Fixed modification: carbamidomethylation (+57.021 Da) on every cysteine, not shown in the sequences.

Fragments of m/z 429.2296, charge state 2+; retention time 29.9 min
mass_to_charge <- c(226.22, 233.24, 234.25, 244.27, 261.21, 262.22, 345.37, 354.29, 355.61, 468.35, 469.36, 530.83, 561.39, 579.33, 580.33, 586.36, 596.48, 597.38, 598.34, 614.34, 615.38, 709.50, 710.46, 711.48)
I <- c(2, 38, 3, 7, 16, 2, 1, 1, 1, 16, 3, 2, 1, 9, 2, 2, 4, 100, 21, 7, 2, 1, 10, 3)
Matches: {"FLESHPK": "99%"}
Molecular formula: C40H60N10O11; Calculated monoisotopic mass: 856.4443 Da; Precursor mass error: +0.4 ppm; Intensity explained: 91%; Source protein: Cystathionine gamma-synthase (AZI87_06510, A0A161PVR5); Taxon: Bdellovibrio bacteriovorus; Neutral mass: 856.445 Da
Labelled peaks:
mz,ion
597.38,y5
233.24,a2
598.34,y5 13C
261.21,b2
468.35,y4
710.46,y6
579.33,y5-H2O
244.27,y2
614.34,b5
596.48,b5-H2O
469.36,y4 13C
615.38,b5 13C

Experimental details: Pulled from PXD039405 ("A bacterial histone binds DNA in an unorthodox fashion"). The sample: organism: Bdellovibrio bacteriovorus; material: cells; extract: sucrose gradient top fraction (soluble cytosolic proteins); method: LTQ Orbitrap Velos, CID, 120 min stepped gradient. Protein digestion was performed with trypsin. Frag. method: CID. The fragment scans are low resolution (about ±0.5 m/z).